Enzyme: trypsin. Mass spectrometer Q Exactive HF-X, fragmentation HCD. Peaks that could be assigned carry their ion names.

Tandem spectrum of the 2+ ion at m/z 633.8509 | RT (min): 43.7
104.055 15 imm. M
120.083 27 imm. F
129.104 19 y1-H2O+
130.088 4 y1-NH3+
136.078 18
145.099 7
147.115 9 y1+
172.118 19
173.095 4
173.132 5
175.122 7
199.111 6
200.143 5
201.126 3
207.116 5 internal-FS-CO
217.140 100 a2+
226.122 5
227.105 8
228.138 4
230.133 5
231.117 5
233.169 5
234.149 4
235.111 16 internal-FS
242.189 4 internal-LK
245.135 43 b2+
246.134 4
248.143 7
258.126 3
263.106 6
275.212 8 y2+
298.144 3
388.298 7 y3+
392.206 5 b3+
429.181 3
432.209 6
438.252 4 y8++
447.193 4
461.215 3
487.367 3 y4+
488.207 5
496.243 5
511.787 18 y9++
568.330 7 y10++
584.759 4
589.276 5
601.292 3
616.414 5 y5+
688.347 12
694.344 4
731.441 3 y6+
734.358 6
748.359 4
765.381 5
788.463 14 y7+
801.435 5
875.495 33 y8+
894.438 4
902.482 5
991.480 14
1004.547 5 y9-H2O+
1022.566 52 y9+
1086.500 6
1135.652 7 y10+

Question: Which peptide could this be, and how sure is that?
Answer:
1. MLFSGDEVLKK | near certain, 99%